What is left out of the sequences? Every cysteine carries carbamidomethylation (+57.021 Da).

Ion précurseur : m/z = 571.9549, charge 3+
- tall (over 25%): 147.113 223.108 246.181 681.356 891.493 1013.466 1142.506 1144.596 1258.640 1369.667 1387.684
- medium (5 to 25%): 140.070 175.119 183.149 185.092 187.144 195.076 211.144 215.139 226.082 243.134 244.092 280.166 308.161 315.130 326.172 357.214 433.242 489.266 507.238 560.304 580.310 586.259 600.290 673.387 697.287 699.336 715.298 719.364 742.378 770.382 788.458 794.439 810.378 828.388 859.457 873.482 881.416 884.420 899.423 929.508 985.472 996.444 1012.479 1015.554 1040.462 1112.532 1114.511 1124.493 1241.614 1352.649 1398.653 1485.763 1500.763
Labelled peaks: 175.119 (y_1 +R), 719.364 (y_13++), 433.242 (b_4), 699.336 (b_6 +EH), 1013.466 (b_9 +QAD), 507.238 (b_9++), 770.382 (b_14++), 810.378 (b_7-NH3), 881.416 (b_8-NH3), 996.444 (b_9-NH3), 985.472 (a_9)
Assignment: YLVGEHQADLEVANR [moderate]
Measured neutral mass: 1712.843 Da

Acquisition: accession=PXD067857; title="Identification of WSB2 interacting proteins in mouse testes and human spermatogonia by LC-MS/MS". Organisms in this study: Homo sapiens and Mus musculus. Sample details: material: testis lysate; treatment: anti-WSB2 pull-down. Proteolytic enzyme: trypsin. The instrument used was Orbitrap Fusion Lumos. Fragment peaks have been charge-reduced to 1+ wherever their charge could be determined.